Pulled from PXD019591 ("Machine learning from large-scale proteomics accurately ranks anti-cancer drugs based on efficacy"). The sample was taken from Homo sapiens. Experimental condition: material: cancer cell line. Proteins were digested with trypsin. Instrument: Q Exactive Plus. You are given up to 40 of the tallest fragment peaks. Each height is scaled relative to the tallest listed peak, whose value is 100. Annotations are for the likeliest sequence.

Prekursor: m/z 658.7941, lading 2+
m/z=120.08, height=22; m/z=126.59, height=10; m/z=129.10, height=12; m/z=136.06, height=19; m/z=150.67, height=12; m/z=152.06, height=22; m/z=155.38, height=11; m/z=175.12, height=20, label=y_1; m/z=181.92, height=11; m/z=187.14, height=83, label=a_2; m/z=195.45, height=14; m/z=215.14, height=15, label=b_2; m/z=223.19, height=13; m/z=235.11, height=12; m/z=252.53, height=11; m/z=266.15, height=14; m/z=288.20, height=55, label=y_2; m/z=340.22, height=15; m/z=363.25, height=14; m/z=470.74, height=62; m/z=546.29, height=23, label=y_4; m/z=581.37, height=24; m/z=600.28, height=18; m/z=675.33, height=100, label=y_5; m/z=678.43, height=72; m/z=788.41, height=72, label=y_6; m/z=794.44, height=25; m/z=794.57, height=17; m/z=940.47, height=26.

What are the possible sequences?
  TLS[Phospho]M[Oxidation]IEEEIR, high, 95%

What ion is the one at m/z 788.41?
The annotation at m/z 788.41 is y_6, which stands for the last 6 residues (IEEEIR), charge 1+.

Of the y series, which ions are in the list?
y1, y2, y4, y5 and y6.

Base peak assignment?
The m/z 675.33 peak is y_5, meaning the last 5 residues (EEEIR), charge 1+.